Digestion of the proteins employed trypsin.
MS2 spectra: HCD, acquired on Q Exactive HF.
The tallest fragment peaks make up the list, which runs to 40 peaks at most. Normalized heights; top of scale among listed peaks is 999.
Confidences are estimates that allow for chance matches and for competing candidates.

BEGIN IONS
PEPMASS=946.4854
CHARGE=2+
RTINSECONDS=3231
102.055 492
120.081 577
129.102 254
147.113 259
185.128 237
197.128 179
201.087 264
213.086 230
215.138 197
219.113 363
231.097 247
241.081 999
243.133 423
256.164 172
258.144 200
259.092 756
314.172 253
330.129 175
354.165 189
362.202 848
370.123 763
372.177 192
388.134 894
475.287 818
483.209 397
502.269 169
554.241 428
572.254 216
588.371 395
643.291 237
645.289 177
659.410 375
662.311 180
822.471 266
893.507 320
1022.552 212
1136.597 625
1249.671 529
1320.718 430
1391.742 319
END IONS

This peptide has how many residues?
17 residues in total.

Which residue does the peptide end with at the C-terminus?
Lysine, i.e. K.

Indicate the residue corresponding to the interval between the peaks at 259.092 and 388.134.
The residue mass of glutamate (E) is 129.043, which matches the gap of 129.042.

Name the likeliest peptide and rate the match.
EEELAALNEAYAILSQK
ID confidence: firm, 99%
Close rivals: none close

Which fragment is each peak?
y(1) 147.11, y(3) 362.20, y(4) 475.29, y(5) 588.37, y(6) 659.41, y(7) 822.47, y(8) 893.51, y(9) 1022.55, y(10) 1136.60, y(11) 1249.67, y(12) 1320.72, y(13) 1391.74, b(2) 259.09, b(3) 388.13, b(5) 572.25, b(6) 643.29, y(1)-H2O 129.10, y(2)-NH3 258.14, b(2)-H2O 241.08, b(3)-H2O 370.12, b(4)-H2O 483.21, b(5)-H2O 554.24, a(1) 102.06, a(2) 231.10, int. LA 185.13, int. EA 201.09, int. EL-CO 215.14, int. EL 243.13, int. LAA 256.16, int. ELA 314.17, int. EEL-H2O 354.17, int. EEL 372.18

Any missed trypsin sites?
No.

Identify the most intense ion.
It is b(2)-H2O at m/z 241.081: the first 2 residues (EE), charge 1+ after loss of water.

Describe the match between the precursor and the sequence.
By calculation the m/z is 946.4860, which means an error of -0.6 ppm.

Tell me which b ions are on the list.
b2, b3, b5 and b6.